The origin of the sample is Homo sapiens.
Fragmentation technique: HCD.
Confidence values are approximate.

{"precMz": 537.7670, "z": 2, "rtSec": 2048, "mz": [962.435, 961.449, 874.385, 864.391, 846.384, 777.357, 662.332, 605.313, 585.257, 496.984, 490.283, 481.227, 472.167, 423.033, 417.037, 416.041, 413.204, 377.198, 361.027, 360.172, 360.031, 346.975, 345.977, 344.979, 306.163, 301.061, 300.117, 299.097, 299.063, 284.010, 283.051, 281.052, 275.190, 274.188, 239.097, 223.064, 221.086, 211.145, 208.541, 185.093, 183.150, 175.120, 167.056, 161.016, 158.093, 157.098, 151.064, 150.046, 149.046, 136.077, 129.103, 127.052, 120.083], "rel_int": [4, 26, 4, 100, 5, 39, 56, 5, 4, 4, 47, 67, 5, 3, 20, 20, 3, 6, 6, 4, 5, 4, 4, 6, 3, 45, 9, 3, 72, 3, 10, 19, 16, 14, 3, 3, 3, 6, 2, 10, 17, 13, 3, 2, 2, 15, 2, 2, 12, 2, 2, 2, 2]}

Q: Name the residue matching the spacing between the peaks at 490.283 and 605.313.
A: For a gap of 115.030, the match is aspartate (D), with residue mass 115.027.

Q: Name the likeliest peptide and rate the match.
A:
1. LPSDGDIAMR	99%

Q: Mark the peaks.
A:
  864.391 y8+
  481.227 y9++
  662.332 y6+
  490.283 y4+
  777.357 y7+
  961.449 y9+
  183.150 a2+
  157.098 int. PS-CO
  175.120 y1+
  185.093 int. PS
  377.198 y3+
  211.145 b2+
  846.384 y8-H2O+
  472.167 int. PSDGD
  605.313 y5+
  360.172 y3-NH3+
  585.257 b6+
  413.204 b4+
  306.163 y2+
  158.093 y1-NH3+